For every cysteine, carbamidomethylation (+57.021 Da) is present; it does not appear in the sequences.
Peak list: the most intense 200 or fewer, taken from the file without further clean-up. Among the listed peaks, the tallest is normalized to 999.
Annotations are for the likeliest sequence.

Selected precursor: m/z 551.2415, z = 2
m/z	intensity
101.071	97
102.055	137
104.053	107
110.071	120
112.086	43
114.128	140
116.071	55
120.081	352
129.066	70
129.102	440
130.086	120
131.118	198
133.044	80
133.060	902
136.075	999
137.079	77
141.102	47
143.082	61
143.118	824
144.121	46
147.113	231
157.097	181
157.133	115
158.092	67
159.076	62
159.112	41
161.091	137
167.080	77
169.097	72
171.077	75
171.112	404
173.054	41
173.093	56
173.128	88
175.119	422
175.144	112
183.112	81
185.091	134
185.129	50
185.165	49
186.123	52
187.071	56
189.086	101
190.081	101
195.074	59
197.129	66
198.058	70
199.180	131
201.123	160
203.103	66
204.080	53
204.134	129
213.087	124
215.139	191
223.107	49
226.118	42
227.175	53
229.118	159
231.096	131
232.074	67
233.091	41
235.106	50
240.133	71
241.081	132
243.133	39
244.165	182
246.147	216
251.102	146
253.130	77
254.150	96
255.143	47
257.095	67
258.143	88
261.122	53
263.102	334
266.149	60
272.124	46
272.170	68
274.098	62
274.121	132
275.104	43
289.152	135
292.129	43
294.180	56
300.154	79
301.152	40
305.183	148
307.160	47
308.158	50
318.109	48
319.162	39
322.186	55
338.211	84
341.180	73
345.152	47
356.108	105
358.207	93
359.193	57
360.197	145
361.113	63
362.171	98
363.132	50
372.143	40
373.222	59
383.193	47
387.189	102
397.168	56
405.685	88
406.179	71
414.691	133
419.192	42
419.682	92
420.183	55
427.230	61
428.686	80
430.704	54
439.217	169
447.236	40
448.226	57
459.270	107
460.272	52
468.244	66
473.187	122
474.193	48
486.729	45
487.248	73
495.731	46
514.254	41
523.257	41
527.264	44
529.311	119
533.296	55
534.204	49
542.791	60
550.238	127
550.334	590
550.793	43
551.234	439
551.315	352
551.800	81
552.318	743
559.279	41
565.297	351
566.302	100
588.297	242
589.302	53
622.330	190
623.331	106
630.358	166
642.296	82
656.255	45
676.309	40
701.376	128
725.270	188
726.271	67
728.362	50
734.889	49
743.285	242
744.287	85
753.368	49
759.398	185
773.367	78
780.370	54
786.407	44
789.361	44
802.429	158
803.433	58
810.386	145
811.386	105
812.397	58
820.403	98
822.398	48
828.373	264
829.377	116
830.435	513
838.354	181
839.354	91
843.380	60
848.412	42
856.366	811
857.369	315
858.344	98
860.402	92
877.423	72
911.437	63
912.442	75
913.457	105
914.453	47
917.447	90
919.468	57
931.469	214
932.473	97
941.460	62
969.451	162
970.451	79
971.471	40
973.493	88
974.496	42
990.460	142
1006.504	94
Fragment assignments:
- y1 +K, 147.113
- y2 +G, 204.134
- y3 +T, 305.183
- y4 +Y, 468.244
- y5 +P, 565.297
- y6 +Y, 728.362
- y7 +D, 843.380
- y8^2 +E, 486.729
- y1-H2O, 129.102
- y1-NH3, 130.086
- y2-H2O, 186.123
- b2-H2O, 241.081
- b3-H2O, 356.108
- a1, 102.055
- a2, 231.096
- immonium Y, 136.075
- immonium Y+i, 137.079
- y5+i, 566.302
Peptide: EEDYPYTGK
Probability correct: 90%
Calculated monoisotopic mass: 1100.4662 Da
Matched intensity: 14%
Cleavages seen: 8 of 8
Neutral mass: 1100.468 Da

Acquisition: Biological source: Arabidopsis thaliana. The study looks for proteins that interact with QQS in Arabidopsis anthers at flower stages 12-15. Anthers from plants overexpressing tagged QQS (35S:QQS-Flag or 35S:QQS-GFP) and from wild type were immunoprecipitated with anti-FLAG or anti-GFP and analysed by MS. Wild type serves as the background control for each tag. Conditions of this sample: material: anthers; time: flower stage 12-15; genotype: QQS overexpression (35S:QQS-GFP); extract: anti-GFP immunoprecipitation. Digestion enzyme: trypsin. Fragmentation: HCD; instrument: LTQ.